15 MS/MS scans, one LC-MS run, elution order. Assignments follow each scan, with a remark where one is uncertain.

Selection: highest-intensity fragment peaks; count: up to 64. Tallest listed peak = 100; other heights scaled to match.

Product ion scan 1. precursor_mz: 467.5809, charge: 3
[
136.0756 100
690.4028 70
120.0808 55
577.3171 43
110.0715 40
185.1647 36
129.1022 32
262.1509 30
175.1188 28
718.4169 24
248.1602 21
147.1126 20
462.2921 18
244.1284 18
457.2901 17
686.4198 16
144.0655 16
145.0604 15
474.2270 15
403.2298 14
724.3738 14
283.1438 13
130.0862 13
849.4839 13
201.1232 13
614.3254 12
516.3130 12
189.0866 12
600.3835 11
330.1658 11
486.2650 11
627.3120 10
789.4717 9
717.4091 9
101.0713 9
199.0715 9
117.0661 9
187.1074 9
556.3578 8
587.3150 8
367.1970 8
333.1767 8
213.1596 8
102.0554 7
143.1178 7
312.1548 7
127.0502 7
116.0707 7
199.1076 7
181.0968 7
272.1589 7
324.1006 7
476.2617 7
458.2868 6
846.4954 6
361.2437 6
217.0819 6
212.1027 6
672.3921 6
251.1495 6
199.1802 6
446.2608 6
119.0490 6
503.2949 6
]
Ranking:
1. NSVNHYGLLIDR (confidence 0.75)
Interpreted peaks:
136.0756  immonium Y
110.0715  immonium H
175.1188  y1
686.4198  y6
403.2298  y3
849.4839  y7
516.3130  y4

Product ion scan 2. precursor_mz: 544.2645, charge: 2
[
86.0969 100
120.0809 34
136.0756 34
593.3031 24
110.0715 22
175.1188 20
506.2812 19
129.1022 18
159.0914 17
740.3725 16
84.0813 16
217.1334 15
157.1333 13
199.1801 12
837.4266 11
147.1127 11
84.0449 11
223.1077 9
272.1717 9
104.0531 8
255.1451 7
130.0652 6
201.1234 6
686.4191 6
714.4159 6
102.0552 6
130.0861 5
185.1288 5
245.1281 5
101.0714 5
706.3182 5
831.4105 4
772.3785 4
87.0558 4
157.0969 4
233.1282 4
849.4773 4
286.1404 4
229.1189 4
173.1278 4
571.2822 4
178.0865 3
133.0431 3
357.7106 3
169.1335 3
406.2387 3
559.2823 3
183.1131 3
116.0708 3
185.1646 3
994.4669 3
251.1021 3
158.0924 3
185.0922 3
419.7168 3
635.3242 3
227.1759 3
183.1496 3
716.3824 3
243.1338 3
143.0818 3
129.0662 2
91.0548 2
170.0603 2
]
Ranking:
1. YSPFSSFPR (confidence 0.99)
Mods: none
Theoretical neutral mass: 1086.5134 Da
Interpreted peaks:
120.0809  immonium F
136.0756  immonium Y
593.3031  y5
175.1188  y1
740.3725  y6
837.4266  y7
223.1077  a2
272.1717  y2
255.1451  y2-NH3
245.1281  y4-NH3²⁺
251.1021  b2
158.0924  y1-NH3

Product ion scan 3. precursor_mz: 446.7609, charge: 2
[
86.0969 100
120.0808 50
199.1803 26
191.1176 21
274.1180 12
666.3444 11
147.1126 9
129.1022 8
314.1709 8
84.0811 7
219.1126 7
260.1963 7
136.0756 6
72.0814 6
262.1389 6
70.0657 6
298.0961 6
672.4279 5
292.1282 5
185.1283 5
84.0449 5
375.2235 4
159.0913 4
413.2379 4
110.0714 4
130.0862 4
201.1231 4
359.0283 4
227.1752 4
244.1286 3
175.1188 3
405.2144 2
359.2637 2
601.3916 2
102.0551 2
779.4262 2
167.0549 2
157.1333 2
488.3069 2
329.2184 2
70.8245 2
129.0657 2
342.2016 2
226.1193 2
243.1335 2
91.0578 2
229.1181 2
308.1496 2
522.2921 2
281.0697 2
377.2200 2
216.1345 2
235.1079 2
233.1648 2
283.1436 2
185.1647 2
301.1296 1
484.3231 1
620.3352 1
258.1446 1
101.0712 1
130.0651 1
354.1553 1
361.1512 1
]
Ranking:
1. LLGSFLS(fo)K (confidence 0.75)
Interpreted peaks:
86.0969  immonium L/I
120.0808  immonium F
199.1803  a2
274.1180  internal-GSF-H2O
666.3444  y6
147.1126  y1
129.1022  y1-H2O
84.0811  immonium K-NH3
262.1389  y2
292.1282  internal-GSF
375.2235  y3
130.0862  y1-NH3
201.1231  internal-LS(fo)-CO
227.1752  b2
244.1286  y2-H2O
405.2144  internal-LGSF
779.4262  y7
229.1181  internal-LS(fo)
522.2921  y4
235.1079  internal-SF
258.1446  internal-LGS

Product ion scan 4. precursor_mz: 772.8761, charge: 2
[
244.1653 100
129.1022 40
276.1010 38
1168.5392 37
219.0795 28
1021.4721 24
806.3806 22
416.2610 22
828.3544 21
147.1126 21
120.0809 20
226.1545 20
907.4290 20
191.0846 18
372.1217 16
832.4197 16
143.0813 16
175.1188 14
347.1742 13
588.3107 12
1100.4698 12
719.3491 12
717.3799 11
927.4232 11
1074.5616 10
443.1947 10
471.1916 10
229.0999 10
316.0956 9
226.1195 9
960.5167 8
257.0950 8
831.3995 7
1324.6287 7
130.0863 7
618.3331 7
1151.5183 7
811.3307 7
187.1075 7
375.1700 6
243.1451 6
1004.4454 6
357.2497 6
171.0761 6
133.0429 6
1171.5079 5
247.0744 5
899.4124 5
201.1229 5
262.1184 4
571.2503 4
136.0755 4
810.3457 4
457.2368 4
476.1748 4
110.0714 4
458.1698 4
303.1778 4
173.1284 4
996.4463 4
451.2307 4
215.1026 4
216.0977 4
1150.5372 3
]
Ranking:
1. C(pyrocam)LDVNKDVC(cam)TLPK (confidence 0.75)
Interpreted peaks:
244.1653  y2
129.1022  y1-H2O
828.3544  b7
147.1126  y1
226.1545  y2-H2O
372.1217  b3
832.4197  y7
927.4232  b8
1074.5616  y9
443.1947  a4
471.1916  b4
229.0999  a2
960.5167  y8
257.0950  b2
130.0863  y1-NH3
618.3331  y5
811.3307  b7-NH3
375.1700  internal-C(cam)TL
357.2497  y3
133.0429  immonium C(cam)
810.3457  b7-H2O
457.2368  internal-DVNK

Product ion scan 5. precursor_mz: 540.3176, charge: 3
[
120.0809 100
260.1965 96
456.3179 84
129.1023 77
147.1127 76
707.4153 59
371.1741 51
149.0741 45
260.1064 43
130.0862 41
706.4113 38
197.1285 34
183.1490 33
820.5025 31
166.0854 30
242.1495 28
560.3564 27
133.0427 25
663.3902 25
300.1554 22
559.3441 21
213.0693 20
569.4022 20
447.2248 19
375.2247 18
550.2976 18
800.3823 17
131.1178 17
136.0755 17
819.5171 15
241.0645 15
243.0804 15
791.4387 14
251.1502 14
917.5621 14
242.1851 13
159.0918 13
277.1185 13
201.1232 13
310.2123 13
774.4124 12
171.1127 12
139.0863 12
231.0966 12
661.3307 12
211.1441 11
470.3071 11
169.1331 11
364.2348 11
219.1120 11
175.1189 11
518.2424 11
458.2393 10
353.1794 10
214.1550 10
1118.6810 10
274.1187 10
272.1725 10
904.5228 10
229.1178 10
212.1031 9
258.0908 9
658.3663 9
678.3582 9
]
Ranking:
1. MQLQADILHIPVIK (confidence 0.99)
Mods: none
Theoretical neutral mass: 1617.9276 Da
Interpreted peaks:
260.1965  y2
456.3179  y4
129.1023  y1-H2O
147.1127  y1
260.1064  b2
130.0862  y1-NH3
300.1554  internal-ADI
569.4022  y5
243.0804  b2-NH3
242.1851  y2-H2O
310.2123  internal-IPV
364.2348  internal-ILH

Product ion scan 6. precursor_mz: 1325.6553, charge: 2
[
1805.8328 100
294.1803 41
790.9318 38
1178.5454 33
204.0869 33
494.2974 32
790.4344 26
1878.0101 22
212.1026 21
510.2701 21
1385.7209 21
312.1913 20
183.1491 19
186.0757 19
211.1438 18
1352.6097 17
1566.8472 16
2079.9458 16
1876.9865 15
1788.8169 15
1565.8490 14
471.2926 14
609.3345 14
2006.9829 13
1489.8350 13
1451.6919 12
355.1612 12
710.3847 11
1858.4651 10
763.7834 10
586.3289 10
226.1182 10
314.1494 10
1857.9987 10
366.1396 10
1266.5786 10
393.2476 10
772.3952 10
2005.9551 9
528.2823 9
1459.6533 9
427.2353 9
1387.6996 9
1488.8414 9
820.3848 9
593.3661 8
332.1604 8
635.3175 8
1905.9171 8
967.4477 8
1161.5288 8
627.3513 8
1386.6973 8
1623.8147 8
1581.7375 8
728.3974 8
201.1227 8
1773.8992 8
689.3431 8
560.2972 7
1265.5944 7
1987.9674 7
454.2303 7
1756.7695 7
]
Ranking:
1. SFPITVTVPQEVSSPNFMENVAEK (confidence 0.90)
Mods: none
Theoretical neutral mass: 2649.2996 Da
Interpreted peaks:
1805.8328  y16
294.1803  internal-PIT-H2O
1178.5454  y10
1385.7209  b13
312.1913  internal-PIT
1352.6097  y12
1788.8169  y16-NH3
1451.6919  y13
355.1612  internal-PQE
314.1494  b3-H2O
2005.9551  y18
528.2823  b5-H2O
427.2353  b4-H2O
820.3848  y7
332.1604  b3
967.4477  y8
1161.5288  y10-NH3
627.3513  b6-H2O
728.3974  b7-H2O
689.3431  y6
560.2972  y5
1265.5944  y11
1987.9674  y18-H2O
454.2303  internal-VPQE

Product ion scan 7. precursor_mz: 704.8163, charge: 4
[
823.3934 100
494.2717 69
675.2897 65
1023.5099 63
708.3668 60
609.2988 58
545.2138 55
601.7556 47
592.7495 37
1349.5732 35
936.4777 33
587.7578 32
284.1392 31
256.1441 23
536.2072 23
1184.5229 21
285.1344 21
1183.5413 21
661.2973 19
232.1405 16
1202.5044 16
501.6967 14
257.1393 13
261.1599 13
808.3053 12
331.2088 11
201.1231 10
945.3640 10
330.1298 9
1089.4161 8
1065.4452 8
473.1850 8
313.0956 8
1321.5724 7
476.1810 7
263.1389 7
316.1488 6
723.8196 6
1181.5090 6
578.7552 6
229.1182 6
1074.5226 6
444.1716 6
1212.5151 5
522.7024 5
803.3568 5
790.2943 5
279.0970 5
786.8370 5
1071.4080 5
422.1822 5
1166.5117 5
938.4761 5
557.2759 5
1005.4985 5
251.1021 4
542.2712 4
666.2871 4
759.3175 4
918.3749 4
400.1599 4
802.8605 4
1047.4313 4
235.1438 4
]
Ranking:
1. HGHGVYYYVNNDTYTGEWFAHQR selected as M+2 (confidence 0.25)
2. HGHGVYYYVN(deam)NDTYTGEWFAHQR selected as M+1 (confidence 0.05)
3. HGHGVYYYVNN(deam)DTYTGEWFAHQR selected as M+1 (confidence 0.05)
Interpreted peaks, assuming the first:
256.1441  y4²⁺
557.2759  y9-H2O²⁺

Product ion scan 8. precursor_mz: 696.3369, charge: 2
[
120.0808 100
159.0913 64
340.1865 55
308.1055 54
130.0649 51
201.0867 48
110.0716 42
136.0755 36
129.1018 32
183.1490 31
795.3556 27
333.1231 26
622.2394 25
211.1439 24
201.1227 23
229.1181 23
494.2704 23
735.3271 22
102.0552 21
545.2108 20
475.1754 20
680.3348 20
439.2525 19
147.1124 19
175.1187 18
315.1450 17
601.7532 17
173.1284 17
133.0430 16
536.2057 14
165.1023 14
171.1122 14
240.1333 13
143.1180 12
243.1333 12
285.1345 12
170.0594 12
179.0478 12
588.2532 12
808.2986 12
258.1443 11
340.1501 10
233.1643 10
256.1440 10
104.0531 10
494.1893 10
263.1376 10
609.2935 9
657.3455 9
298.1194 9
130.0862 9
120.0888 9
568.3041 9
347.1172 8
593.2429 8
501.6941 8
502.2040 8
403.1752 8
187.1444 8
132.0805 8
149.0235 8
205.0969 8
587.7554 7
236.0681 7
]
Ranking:
1. FC(cam)WQIPIEVEA (confidence 0.50)
Interpreted peaks:
120.0808  immonium F
159.0913  immonium W
340.1865  internal-PIE
308.1055  b2
201.0867  y2-H2O
622.2394  b4
735.3271  b5
102.0552  immonium E
475.1754  internal-C(cam)WQ
439.2525  internal-PIEV
133.0430  immonium C(cam)
494.1893  b3
657.3455  y6

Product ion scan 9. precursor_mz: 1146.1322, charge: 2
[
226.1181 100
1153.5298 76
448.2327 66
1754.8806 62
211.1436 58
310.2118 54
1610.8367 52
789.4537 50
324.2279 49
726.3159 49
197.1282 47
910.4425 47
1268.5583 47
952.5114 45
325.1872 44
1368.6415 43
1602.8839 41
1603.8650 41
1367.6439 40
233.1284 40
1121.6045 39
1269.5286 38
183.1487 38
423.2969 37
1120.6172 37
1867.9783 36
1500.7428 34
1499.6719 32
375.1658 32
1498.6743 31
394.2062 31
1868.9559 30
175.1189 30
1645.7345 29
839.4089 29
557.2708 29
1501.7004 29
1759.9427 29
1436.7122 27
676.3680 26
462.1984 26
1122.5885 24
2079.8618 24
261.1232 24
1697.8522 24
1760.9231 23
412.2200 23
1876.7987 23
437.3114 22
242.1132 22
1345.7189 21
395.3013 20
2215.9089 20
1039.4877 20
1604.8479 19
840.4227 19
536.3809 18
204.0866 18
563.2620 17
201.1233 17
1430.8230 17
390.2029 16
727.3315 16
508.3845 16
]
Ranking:
1. VPIILGSPEDVTEFLEIYKK selected as M+1 (confidence 0.85)
Mods: none
Theoretical neutral mass: 2289.2508 Da
Interpreted peaks:
1754.8806  y15
310.2118  b3
1610.8367  b15
197.1282  b2
423.2969  b4
1120.6172  b11
1867.9783  y16
1697.8522  y14
395.3013  a4
840.4227  y14-H2O²⁺
536.3809  b5
508.3845  a5

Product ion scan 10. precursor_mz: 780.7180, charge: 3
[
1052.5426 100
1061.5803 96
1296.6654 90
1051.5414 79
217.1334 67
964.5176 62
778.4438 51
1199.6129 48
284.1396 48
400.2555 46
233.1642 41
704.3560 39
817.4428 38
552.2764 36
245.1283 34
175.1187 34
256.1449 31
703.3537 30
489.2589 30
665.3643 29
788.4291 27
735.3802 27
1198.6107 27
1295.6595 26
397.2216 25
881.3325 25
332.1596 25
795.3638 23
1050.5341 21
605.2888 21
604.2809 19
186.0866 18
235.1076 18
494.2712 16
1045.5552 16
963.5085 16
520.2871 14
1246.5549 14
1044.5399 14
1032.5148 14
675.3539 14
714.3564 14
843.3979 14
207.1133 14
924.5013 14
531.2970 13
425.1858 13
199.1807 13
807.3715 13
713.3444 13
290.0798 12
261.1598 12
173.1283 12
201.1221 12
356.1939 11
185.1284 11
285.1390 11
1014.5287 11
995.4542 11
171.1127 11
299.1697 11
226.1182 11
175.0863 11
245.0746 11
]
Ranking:
1. EDLC(cam)EYALGQVPWLLNQYK selected as M+1 (confidence 0.90)
Mods: carbamidomethylation on C4
Theoretical neutral mass: 2338.1304 Da
Interpreted peaks:
1061.5803  y8
964.5176  y7
778.4438  y6
552.2764  y4
665.3643  y5
881.3325  b7
1044.5399  y8-NH3
531.2970  y8²⁺
245.0746  b2

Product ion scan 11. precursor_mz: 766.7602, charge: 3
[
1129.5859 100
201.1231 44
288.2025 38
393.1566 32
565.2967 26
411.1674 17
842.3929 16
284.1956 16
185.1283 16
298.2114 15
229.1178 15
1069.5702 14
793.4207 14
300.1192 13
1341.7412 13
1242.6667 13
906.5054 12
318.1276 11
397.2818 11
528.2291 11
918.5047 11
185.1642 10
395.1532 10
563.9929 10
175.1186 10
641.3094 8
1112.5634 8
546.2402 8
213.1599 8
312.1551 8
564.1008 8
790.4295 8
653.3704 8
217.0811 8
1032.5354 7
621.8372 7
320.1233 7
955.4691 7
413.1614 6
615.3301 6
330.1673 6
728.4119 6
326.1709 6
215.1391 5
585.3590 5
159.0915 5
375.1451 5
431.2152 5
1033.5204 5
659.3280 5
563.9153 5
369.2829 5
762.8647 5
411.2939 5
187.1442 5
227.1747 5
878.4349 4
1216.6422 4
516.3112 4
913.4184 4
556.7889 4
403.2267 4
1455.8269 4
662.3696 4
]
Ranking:
1. DITDTLLAIVIPNGAHHLDLR selected as M+1 (confidence 0.99)
Mods: none
Theoretical neutral mass: 2296.2539 Da
Interpreted peaks:
1129.5859  y10
201.1231  a2
288.2025  y2
565.2967  y10²⁺
284.1956  internal-AIV
185.1283  internal-LA
298.2114  internal-LLA
229.1178  b2
300.1192  internal-TDT-H2O
1341.7412  y12
1242.6667  y11
318.1276  internal-TDT
397.2818  internal-LAIV
528.2291  b5-H2O
185.1642  internal-IV-CO
175.1186  y1
641.3094  b6-H2O
1112.5634  y10-NH3
546.2402  b5
213.1599  internal-IV
312.1551  b3-H2O
790.4295  y6
653.3704  y5
217.0811  internal-TD
1032.5354  y9
621.8372  y11²⁺
330.1673  b3
215.1391  internal-IT
431.2152  internal-ITDT
659.3280  b6
411.2939  internal-LLAI
187.1442  internal-IT-CO
227.1747  internal-LL
516.3112  y4
556.7889  y10-NH3²⁺
403.2267  y3
662.3696  y12-H2O²⁺

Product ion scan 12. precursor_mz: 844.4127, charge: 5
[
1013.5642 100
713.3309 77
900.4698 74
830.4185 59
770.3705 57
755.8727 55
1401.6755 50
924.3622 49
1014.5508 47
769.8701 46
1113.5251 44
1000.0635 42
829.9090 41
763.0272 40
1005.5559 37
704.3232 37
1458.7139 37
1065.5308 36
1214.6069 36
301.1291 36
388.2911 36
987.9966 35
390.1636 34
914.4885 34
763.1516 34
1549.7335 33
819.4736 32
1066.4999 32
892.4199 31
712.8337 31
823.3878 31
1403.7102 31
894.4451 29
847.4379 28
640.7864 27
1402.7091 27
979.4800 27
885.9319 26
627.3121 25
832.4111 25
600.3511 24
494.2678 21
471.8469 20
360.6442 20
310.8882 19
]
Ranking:
1. KFGPLGWNIPYEFNSADFSASVQFIQNHLDEC(cam)DIKK selected as M+3 (confidence 0.55)
Interpreted peaks:
1013.5642  b9
900.4698  b8
830.4185  y13²⁺
1214.6069  b22²⁺
388.2911  y3
390.1636  internal-PYE
1403.7102  b12+i
894.4451  y14²⁺
1402.7091  b12
885.9319  y14-NH3²⁺
627.3121  y10-H2O²⁺
832.4111  b14²⁺
600.3511  b6

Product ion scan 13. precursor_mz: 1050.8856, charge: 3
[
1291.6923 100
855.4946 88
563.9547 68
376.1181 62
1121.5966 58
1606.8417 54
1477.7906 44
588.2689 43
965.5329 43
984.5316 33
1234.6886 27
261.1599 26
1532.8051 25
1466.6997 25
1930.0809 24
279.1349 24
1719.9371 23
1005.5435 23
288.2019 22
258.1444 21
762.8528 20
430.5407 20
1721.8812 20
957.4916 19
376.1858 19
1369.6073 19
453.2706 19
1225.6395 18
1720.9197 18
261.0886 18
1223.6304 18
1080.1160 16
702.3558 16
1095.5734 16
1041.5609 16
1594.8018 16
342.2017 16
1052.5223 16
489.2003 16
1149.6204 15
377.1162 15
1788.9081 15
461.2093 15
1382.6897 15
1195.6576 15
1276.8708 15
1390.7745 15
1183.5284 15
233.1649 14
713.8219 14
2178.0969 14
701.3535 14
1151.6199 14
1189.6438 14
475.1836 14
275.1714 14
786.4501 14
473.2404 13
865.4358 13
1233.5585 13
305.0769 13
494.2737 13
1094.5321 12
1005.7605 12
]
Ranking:
1. LVMEDIFISGDPLLESVGLHEPLVEELR selected as M+1 (confidence 0.99)
Mods: none
Theoretical neutral mass: 3148.6366 Da
Interpreted peaks:
1291.6923  y11
855.4946  y7
376.1181  internal-MED
1121.5966  y9
1606.8417  y14
1477.7906  y13
588.2689  b5
965.5329  y17²⁺
984.5316  y8
1234.6886  y10
261.1599  internal-IF
1930.0809  y17
1719.9371  y15
288.2019  y2
258.1444  internal-ISG
376.1858  internal-DIF
453.2706  internal-PLLE
261.0886  internal-ME
702.3558  b6+i
342.2017  internal-LVE
489.2003  internal-MEDI
1390.7745  y12
233.1649  internal-IF-CO
701.3535  b6
1151.6199  y21²⁺
475.1836  internal-VMED
473.2404  b4

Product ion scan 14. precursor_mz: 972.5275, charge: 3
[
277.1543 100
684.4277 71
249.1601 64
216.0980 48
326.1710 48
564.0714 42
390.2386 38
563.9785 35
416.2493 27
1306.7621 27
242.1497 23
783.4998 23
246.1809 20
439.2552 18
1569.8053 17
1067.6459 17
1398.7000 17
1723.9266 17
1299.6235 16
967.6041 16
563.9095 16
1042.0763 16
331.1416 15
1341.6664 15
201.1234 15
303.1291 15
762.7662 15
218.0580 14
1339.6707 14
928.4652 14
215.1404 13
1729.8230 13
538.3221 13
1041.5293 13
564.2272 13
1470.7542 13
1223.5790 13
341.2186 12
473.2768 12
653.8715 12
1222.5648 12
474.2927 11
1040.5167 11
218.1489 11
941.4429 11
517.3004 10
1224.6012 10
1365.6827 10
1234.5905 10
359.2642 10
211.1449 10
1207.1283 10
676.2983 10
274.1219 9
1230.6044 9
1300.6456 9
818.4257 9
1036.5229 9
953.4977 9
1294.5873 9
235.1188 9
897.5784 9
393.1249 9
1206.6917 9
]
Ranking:
1. YLLLC(cam)GLGGMLSC(cam)GLTHTAIVPLDLVK selected as M+1 (confidence 0.90)
Mods: carbamidomethylation on C5 and carbamidomethylation on C13
Theoretical neutral mass: 2913.5530 Da
Interpreted peaks:
277.1543  b2
684.4277  y6
249.1601  a2
326.1710  internal-PLD
390.2386  b3
1306.7621  y12
783.4998  y7
246.1809  y2
439.2552  internal-PLDL
1723.9266  y16
967.6041  y9
331.1416  internal-LC(cam)G
538.3221  internal-PLDLV
474.2927  y4
359.2642  y3

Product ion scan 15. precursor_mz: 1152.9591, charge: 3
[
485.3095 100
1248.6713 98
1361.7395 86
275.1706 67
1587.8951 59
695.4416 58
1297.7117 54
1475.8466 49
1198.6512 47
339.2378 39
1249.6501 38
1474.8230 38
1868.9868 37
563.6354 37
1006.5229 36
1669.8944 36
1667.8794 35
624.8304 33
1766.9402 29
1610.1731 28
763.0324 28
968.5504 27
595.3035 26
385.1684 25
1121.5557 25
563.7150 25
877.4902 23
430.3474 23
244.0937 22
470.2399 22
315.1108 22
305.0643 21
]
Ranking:
1. VTANQLHLELEILLGSGPC(cam)IVTEC(cam)IPLPIKQ selected as M+1 (confidence 0.90)
Mods: carbamidomethylation on C19 and carbamidomethylation on C24
Theoretical neutral mass: 3454.8568 Da
Interpreted peaks:
485.3095  y4
1248.6713  b11
1361.7395  b12
275.1706  y2
1587.8951  b14
695.4416  y6
1297.7117  y11
1198.6512  y10
339.2378  internal-PIK
1474.8230  b13
1868.9868  y17
1006.5229  b9
1669.8944  y30-H2O²⁺
1667.8794  y14
624.8304  b11²⁺
968.5504  y8
877.4902  b8
470.2399  internal-PC(cam)IV
315.1108  internal-GPC(cam)

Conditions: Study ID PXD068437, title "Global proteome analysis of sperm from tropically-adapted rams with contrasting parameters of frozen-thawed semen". Taxon: Ovis aries. Experimental condition: strain: hair sheep. Cleavage enzyme: trypsin. Spectra were acquired on Q Exactive Plus.